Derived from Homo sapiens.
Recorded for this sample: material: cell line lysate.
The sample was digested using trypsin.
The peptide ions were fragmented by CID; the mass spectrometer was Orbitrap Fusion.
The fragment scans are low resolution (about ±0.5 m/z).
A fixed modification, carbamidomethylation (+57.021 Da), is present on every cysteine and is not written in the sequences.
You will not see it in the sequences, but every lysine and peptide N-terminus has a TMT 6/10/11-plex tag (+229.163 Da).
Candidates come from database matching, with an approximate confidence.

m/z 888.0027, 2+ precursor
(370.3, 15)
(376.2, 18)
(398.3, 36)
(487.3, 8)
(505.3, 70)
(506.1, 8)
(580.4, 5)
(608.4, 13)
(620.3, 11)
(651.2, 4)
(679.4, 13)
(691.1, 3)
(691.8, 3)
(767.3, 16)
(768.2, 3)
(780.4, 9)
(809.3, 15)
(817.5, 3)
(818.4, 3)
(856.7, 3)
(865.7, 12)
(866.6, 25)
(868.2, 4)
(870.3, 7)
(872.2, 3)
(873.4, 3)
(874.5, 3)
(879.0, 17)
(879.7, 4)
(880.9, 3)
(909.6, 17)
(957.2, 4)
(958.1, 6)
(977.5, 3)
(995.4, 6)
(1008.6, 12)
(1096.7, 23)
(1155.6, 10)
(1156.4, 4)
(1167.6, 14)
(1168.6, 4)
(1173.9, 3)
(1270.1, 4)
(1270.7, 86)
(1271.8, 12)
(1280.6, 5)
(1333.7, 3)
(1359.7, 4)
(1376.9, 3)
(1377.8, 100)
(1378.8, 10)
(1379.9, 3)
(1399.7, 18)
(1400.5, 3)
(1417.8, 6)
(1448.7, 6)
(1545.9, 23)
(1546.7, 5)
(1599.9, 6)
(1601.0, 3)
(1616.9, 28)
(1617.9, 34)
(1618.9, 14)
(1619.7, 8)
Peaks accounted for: 376.2 is y1+, 505.3 is y2+, 620.3 is y3+, 767.3 is y4+, 866.6 is y5+, 995.4 is y6+, 1096.7 is y7+, 1167.6 is y8+, 1280.6 is y9+, 1377.8 is y10+, 1448.7 is y11+, 398.3 is b2+, 608.4 is b4+, 679.4 is b5+, 780.4 is b6+, 909.6 is b7+, 1008.6 is b8+, 1155.6 is b9+, 1270.7 is b10+, 1399.7 is b11+, 487.3 is y2-H2O+, 977.5 is y6-H2O+, 1359.7 is y10-H2O+, 370.3 is a2+, 580.4 is a4+, 879.0 is parent-H2O++, 506.1 is y2+ 13C, 768.2 is y4+ 13C, 1168.6 is y8+ 13C, 1271.8 is b10+ 13C, 1378.8 is y10+ 13C, 1400.5 is b11+ 13C
Interpretation: PAPLATEVFDEK
Chance of being right: 0.99
PTMs: only the fixed ones | Elemental formula: C76[13C]8H133N15[15N]2O24 | Calculated monoisotopic mass: 1773.9918 Da | Explained intensity: 72% | Backbone bonds with an ion: 11 of 11 | Protein: A-kinase anchor protein 12 (AKAP12, Q02952) | Position in protein: 396-407 | Observed mass: 1773.991 Da | Residues whose order the peaks leave open: none